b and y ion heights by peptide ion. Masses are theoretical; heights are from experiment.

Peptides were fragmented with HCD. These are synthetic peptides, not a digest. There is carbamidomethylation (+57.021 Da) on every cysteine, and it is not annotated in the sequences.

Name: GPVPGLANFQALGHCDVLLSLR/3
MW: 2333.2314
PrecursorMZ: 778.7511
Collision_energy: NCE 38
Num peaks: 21
155.081 100 b2
175.119 32 y1
254.150 12 b3
288.203 4 y2
375.235 10 y3
408.224 5 b5
488.319 5 y4
556.798 6 y9²⁺
601.403 4 y5
677.369 5 y12²⁺
700.472 28 y6
815.499 13 y7
907.473 13 y16²⁺
975.529 26 y8
1041.052 4 y19²⁺
1112.588 13 y9
1169.609 42 y10
1282.694 21 y11
1353.731 23 y12
1481.789 12 y13
1628.858 6 y14

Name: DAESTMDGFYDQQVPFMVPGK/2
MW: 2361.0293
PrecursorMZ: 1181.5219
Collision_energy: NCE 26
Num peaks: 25
147.113 2 y1
187.071 1 b2
204.134 2 y2
301.187 100 y3
316.114 2 b3
400.255 20 y4
403.146 1 b4
504.194 1 b5
531.296 4 y5
635.234 1 b6
678.364 1 y6
750.261 3 b7
775.417 56 y7
807.283 1 b8
874.486 5 y8
954.351 5 b9
1002.544 2 y9
1117.414 3 b10
1130.603 2 y10
1245.630 5 y11
1360.500 1 b12
1408.693 6 y12
1488.558 3 b13
1587.627 7 b14
1612.783 2 y14

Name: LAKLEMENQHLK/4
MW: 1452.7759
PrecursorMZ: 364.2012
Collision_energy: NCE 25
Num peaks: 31
147.113 12 y1
185.128 2 b2
199.132 2 y3²⁺
260.197 10 y2
263.161 1 y4²⁺
278.179 1 b5²⁺
300.485 1 y7³⁺
313.223 5 b3
320.182 5 y5²⁺
384.704 4 y6²⁺
397.256 10 y3
398.869 1 b10³⁺
408.220 1 b7²⁺
423.892 21 y10³⁺
426.307 1 b4
436.564 2 b11³⁺
447.571 100 y11³⁺
450.224 17 y7²⁺
465.242 1 b8²⁺
514.745 10 y8²⁺
525.314 5 y4
555.350 2 b5
571.287 48 y9²⁺
597.800 2 b10²⁺
635.335 7 y10²⁺
639.357 13 y5
686.391 1 b6
768.400 9 y6
815.433 1 b7
899.440 12 y7
1028.483 3 y8

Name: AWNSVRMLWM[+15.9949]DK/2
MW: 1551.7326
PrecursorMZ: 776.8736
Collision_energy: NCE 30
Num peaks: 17
147.113 77 y1
258.124 90 b2
262.140 100 y2
409.175 66 y3
595.254 51 y4
648.315 38 y10²⁺
714.368 30 b6
741.355 15 y11²⁺
845.409 27 b7
958.493 90 b8
995.480 27 y7
1094.549 12 y8
1144.572 80 b9
1181.581 21 y9
1291.607 34 b10
1295.624 31 y10
1406.634 29 b11

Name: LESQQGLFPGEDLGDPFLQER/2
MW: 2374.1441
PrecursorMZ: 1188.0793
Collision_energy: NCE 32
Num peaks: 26
175.119 5 y1
243.134 9 b2
304.162 5 y2
330.166 2 b3
432.220 8 y3
458.225 3 b4
545.304 6 y4
586.283 4 b5
643.305 7 b6
692.373 1 y5
736.854 4 y13²⁺
756.389 6 b7
789.425 100 y6
810.389 3 y14²⁺
903.457 6 b8
904.452 5 y7
961.474 9 y8
1057.531 1 b10
1074.558 12 y9
1189.585 7 y10
1318.627 3 y11
1375.649 6 y12
1472.702 80 y13
1619.770 16 y14
1732.854 2 y15
1789.875 5 y16

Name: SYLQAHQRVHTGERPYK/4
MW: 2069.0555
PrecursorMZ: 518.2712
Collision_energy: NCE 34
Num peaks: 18
147.113 15 y1
251.103 19 b2
407.229 3 y3
494.254 2 y8²⁺
503.267 13 y12³⁺
526.946 24 y13³⁺
569.633 18 y14³⁺
607.327 100 y15³⁺
621.839 7 y10²⁺
661.682 13 y16³⁺
685.868 18 y11²⁺
700.341 3 b6
749.394 5 y6
754.397 23 y12²⁺
789.916 51 y13²⁺
850.442 13 y7
853.945 12 y14²⁺
987.501 3 y8